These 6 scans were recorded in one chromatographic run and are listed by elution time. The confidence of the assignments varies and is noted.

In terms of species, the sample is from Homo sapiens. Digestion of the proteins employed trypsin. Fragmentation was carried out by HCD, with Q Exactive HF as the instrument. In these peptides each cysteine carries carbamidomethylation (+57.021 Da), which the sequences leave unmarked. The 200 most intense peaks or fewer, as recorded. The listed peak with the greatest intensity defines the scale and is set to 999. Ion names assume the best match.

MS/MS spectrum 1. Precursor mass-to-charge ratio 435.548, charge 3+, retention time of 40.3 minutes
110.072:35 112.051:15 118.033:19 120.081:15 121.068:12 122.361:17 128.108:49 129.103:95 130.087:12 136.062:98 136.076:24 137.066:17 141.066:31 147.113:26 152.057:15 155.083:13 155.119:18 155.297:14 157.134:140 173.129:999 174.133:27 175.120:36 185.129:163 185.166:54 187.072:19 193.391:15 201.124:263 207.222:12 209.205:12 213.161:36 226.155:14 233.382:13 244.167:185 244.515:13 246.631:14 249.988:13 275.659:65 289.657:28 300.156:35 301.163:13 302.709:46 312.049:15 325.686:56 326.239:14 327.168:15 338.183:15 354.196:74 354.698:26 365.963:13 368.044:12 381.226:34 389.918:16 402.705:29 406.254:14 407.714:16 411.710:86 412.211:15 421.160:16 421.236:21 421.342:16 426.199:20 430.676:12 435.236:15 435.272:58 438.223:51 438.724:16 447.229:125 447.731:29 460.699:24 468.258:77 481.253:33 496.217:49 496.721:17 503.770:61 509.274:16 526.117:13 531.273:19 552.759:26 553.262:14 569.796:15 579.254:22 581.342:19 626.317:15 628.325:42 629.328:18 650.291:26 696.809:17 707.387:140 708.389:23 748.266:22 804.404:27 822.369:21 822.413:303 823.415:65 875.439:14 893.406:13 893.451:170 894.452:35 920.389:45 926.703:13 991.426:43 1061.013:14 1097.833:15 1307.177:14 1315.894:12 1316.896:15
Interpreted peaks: 147.113 y1+ +K, 244.167 y2+ +P, 381.226 y3+ +H, 468.258 y4+ +S, 581.342 y5+ +L, 920.389 y8+ +DGS(+79.97), 460.699 y8++, 991.426 y9+ +A, 496.217 y9++, 552.759 y10++ +I, 201.124 b2+ +TV, 129.103 y1-H2O+, 130.087 y1-NH3+, 226.155 y2-H2O+, 325.686 y6-H3PO4++, 707.387 y7-H3PO4+, 354.196 y7-H3PO4++, 822.413 y8-H3PO4+, 411.710 y8-H3PO4++, 893.451 y9-H3PO4+, 447.229 y9-H3PO4++, 503.770 y10-H3PO4++, 626.317 b7-H3PO4+, 173.129 a2+, 157.134 int. IA-CO, 185.129 int. IA, 185.166 int. VI-CO, 187.072 int. AD, 213.161 int. VI, 300.156 int. IAD, 338.183 int. LSH, 435.236 int. LSHP, 110.072 imm. H, 174.133 a2+ iso1, 301.163 int. IAD iso1, 354.698 y7-H3PO4++ iso1, 412.211 y8-H3PO4++ iso1, 447.731 y9-H3PO4++ iso1, 496.721 y9++ iso1, 553.262 y10++ iso1, 708.389 y7-H3PO4+ iso1, 823.415 y8-H3PO4+ iso1, 894.452 y9-H3PO4+ iso1
Possible identities:
1) TVIADGS(+79.97)LSHPK (confidence 0.99)

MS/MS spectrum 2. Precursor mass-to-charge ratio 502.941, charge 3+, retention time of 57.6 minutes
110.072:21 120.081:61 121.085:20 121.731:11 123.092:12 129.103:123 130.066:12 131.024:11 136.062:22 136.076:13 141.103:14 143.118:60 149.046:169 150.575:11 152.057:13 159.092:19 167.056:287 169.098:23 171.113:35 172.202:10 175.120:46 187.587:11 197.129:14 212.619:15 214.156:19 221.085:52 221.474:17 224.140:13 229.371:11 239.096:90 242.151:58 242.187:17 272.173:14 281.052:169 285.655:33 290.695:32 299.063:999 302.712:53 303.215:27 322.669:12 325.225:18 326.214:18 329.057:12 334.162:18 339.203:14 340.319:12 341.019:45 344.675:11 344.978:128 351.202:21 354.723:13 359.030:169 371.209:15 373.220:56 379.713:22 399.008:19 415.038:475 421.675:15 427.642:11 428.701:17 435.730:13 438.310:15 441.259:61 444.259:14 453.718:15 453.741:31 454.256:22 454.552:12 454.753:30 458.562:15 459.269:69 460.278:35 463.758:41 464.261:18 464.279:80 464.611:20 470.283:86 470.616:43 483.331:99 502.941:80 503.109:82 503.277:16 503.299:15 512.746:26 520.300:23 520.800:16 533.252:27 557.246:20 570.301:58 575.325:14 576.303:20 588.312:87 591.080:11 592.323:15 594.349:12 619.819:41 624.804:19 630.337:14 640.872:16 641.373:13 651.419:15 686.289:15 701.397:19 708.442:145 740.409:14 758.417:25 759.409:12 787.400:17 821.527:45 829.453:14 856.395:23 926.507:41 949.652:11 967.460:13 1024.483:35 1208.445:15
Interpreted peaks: 175.120 y1+ +R, 557.246 y4+ +S(+79.97)SK, 686.289 y5+ +E, 856.395 y7+ +GL, 428.701 y7++, 1024.483 y9+ +PA, 512.746 y9++, 242.187 b2+ +KL, 483.331 b4+ +QL, 290.695 b5++ +P, 651.419 b6+ +A, 326.214 b6++, 708.442 b7+ +G, 354.723 b7++, 821.527 b8+ +L, 373.220 y3-NH3+, 459.269 y4-H3PO4+, 588.312 y5-H3PO4+, 701.397 y6-H3PO4+, 351.202 y6-H3PO4++, 758.417 y7-H3PO4+, 379.713 y7-H3PO4++, 829.453 y8-H3PO4+, 926.507 y9-H3PO4+, 463.758 y9-H3PO4++, 520.300 y10-H3PO4++, 624.804 y11-NH3++, 640.872 y12-H3PO4++, 470.283 parent-H3PO4+++, 502.941 parent+++, 242.151 int. AGL, 339.203 int. QLP, 464.261 y9-H3PO4++ iso1, 470.616 parent-H3PO4+++ iso1, 503.277 parent+++ iso1, 520.800 y10-H3PO4++ iso1, 641.373 y12-H3PO4++ iso1
Possible identities:
1) KLQLPAGLES(+79.97)SKR (confidence 0.75)
2) KLQLPAGLESS(+79.97)KR (confidence 0.20)
The peaks do not settle the modification site.

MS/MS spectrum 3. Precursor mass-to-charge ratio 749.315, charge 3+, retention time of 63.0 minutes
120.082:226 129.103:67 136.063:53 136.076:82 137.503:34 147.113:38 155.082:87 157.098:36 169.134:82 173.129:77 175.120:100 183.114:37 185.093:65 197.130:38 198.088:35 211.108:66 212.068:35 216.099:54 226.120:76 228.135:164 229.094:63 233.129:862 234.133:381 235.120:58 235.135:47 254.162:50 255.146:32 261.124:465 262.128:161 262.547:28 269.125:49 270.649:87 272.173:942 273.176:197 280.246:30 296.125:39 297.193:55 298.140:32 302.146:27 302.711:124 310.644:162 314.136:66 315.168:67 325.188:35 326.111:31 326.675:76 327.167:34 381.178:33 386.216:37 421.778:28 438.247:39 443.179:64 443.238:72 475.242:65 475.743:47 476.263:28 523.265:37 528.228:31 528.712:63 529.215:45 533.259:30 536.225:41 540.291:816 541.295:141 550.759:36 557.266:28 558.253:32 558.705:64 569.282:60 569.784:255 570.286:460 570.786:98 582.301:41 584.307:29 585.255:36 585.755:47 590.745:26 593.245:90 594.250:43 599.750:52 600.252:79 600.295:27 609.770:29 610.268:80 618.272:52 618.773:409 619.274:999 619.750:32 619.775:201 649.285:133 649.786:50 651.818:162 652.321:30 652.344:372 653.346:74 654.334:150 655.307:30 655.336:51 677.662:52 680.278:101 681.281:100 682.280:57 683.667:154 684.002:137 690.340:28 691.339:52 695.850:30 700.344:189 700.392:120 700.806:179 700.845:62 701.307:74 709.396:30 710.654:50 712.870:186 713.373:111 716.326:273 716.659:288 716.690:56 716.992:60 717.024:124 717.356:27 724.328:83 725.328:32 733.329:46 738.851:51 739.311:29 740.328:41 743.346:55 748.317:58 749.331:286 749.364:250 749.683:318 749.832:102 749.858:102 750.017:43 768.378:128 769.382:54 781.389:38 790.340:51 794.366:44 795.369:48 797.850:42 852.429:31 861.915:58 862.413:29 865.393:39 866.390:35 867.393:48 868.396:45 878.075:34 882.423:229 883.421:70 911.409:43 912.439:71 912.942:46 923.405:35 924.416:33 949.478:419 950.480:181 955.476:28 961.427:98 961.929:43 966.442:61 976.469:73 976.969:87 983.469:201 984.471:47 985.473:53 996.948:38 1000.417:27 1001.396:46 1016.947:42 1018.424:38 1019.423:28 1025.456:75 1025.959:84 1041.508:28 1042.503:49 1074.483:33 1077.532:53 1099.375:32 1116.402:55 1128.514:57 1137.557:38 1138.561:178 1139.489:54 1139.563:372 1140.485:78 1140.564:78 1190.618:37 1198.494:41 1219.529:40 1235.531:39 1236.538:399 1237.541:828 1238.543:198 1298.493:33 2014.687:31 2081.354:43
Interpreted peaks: 175.120 y1+ +R, 272.173 y2+ +P, 386.216 y3+ +N, 443.238 y4+ +G, 540.291 y5+ +P, 270.649 y5++, 654.334 y6+ +N, 768.378 y7+ +N, 882.423 y8+ +N, 983.469 y9+ +T, 228.135 b2+ +LN, 315.168 b3+ +S, 558.253 b5+ +QD, 1116.402 b9+, 254.162 y2-H2O+, 255.146 y2-NH3+, 523.265 y5-NH3+, 865.393 y8-NH3+, 966.442 y9-NH3+, 1001.396 y17-NH3++, 211.108 b2-NH3+, 298.140 b3-NH3+, 790.340 b7-H3PO4+, 1018.424 b9-H3PO4+, 1099.375 b9-NH3+, 269.125 int. NPG, 120.082 imm. F, 136.076 imm. Y, 273.176 y2+ iso1, 541.295 y5+ iso1, 655.336 y6+ iso1, 769.382 y7+ iso1, 866.390 y8-NH3+ iso1, 883.421 y8+ iso1, 984.471 y9+ iso1, 985.473 y9+ iso2, 1019.423 b9-H3PO4+ iso1
Possible identities:
1) LNSQDS(+79.97)YNNFTNNNPGNPR (confidence 0.85)
2) LNSQDSY(+79.97)NNFTNNNPGNPR (confidence 0.10)
3) LNS(+79.97)QDSYNNFTNNNPGNPR (confidence 0.05)
The peaks do not settle the modification site.

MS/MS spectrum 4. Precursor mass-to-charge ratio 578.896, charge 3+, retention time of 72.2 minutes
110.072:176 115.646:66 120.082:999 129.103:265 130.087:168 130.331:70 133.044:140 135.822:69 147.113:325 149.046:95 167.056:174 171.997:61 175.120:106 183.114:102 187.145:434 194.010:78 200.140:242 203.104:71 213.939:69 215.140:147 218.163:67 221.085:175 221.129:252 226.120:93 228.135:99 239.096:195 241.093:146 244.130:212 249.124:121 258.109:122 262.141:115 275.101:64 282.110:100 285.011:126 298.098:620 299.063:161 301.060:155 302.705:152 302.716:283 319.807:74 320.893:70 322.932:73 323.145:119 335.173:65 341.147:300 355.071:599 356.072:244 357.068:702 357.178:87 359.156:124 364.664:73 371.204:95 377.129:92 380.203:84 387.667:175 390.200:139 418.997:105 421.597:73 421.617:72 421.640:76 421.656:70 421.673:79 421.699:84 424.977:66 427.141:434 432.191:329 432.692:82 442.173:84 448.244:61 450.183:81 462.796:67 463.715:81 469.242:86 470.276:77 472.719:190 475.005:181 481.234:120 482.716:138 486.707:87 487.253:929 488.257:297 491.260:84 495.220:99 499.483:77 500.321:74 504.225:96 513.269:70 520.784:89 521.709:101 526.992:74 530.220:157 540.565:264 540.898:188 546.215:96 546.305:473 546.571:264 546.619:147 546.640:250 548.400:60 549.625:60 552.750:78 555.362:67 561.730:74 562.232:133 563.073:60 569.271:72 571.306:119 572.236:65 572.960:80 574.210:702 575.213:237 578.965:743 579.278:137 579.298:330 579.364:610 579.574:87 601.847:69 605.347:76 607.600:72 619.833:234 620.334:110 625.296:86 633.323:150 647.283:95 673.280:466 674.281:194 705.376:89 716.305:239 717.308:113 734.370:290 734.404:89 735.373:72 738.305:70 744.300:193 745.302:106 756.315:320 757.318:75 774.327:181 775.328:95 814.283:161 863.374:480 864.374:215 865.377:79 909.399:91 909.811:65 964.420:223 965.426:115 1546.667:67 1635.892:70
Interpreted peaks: 147.113 y1+ +K, 262.141 y2+ +D, 390.200 y4+ +GA, 487.253 y5+ +P, 244.130 y5++, 647.283 y6+ +C, 814.283 y7+ +S(+79.97), 298.098 b2+ +CH, 427.141 b3+ +E, 574.210 b4+ +F, 673.280 b5+ +V, 774.327 b6+ +T, 387.667 b6++, 129.103 y1-H2O+, 130.087 y1-NH3+, 469.242 y5-H2O+, 716.305 y7-H3PO4+, 863.374 y8-H3PO4+, 432.191 y8-H3PO4++, 964.420 y9-H3PO4+, 482.716 y9-H3PO4++, 572.236 y10-H2O++, 756.315 b6-H2O+, 133.044 a1+, 546.215 a4+, 221.129 int. TF-CO, 226.120 int. PGA, 249.124 int. TF, 341.147 int. PGAD, 110.072 imm. H, 120.082 imm. F, 432.692 y8-H3PO4++ iso1, 488.257 y5+ iso1, 575.213 b4+ iso1, 674.281 b5+ iso1, 717.308 y7-H3PO4+ iso1, 757.318 b6-H2O+ iso1, 775.328 b6+ iso1, 864.374 y8-H3PO4+ iso1, 865.377 y8-H3PO4+ iso2, 965.426 y9-H3PO4+ iso1
Possible identities:
1) CHEFVTFS(+79.97)CPGADK (confidence 0.99)

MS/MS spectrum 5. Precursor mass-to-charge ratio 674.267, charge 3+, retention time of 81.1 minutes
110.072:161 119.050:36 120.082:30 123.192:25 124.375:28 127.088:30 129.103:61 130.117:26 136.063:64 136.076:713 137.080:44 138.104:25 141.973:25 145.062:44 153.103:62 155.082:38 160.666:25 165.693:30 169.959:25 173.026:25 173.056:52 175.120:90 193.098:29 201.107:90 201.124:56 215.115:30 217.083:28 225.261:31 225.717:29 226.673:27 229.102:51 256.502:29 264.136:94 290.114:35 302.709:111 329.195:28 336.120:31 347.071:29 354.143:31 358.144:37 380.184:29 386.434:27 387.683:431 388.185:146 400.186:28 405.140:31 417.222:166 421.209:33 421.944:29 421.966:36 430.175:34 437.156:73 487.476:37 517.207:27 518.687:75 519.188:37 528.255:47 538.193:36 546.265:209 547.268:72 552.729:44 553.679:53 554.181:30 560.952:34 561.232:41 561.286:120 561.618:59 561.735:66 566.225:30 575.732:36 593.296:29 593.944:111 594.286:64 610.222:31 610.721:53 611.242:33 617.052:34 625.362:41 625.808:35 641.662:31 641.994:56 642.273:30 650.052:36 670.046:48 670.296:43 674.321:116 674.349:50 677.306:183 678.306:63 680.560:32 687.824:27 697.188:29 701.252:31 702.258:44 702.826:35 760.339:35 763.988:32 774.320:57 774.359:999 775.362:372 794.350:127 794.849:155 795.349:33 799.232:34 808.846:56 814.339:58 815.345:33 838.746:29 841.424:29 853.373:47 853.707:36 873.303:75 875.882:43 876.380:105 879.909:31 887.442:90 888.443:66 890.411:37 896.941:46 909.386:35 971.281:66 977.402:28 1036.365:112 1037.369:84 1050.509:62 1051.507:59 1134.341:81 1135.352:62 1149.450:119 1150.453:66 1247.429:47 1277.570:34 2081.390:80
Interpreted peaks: 175.120 y1+ +R, 417.222 y4+ +GQG, 546.265 y5+ +E, 677.306 y6+ +M, 774.359 y7+ +P, 387.683 y7++, 887.442 y8+ +L, 1050.509 y9+ +Y, 594.286 y10++ +H, 173.056 b2+ +DG, 336.120 b3+ +Y, 971.281 b8+, 1134.341 b9+ +Y, 1247.429 b10+ +L, 215.115 y2-NH3+, 528.255 y5-H2O+, 794.350 y14-H3PO4++, 875.882 y15-H3PO4++, 405.140 b4-H3PO4+, 873.303 b8-H3PO4+, 437.156 b8-H3PO4++, 1036.365 b9-H3PO4+, 518.687 b9-H3PO4++, 1149.450 b10-H3PO4+, 145.062 a2+, 201.107 int. PM-CO, 217.083 int. SE, 229.102 int. PM, 354.143 int. SEH, 358.144 int. PME, 430.175 int. EHY, 517.207 int. SEHY, 110.072 imm. H, 136.076 imm. Y, 137.080 imm. Y iso1, 388.185 y7++ iso1, 519.188 b9-H3PO4++ iso1, 547.268 y5+ iso1, 678.306 y6+ iso1, 775.362 y7+ iso1, 794.849 y14-H3PO4++ iso1, 795.349 y14-H3PO4++ iso2, 888.443 y8+ iso1, 1037.369 b9-H3PO4+ iso1, 1051.507 y9+ iso1, 1135.352 b9+ iso1, 1150.453 b10-H3PO4+ iso1
Possible identities:
1) DGYS(+79.97)DSEHYLPMEGQGR (confidence 0.75)
2) DGYSDS(+79.97)EHYLPMEGQGR (confidence 0.25)
The peaks do not settle the modification site.

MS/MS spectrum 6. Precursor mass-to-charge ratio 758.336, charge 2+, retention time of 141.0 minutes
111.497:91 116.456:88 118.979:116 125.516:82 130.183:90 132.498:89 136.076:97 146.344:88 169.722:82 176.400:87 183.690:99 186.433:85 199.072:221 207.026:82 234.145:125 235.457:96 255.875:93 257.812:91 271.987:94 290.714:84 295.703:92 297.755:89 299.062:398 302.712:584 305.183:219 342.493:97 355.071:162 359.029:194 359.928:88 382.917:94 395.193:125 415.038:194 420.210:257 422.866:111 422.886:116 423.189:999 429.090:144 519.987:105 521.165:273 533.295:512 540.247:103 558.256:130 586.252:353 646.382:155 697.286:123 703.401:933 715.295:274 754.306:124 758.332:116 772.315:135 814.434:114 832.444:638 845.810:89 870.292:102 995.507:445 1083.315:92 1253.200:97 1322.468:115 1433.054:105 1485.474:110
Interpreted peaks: 234.145 y2+ +SK, 305.183 y3+ +A, 420.210 y4+ +D, 533.295 y5+ +L, 646.382 y6+ +I, 703.401 y7+ +G, 832.444 y8+ +E, 995.507 y9+ +Y, 521.165 b4+, 870.292 b7+ +YEG, 814.434 y8-H2O+, 423.189 b4-H3PO4+, 586.252 b5-H3PO4+, 715.295 b6-H3PO4+, 772.315 b7-H3PO4+, 758.332 parent++, 136.076 imm. Y
Possible identities:
1) (-17.03)-QLS(+79.97)EYEGILDASK (confidence 0.99)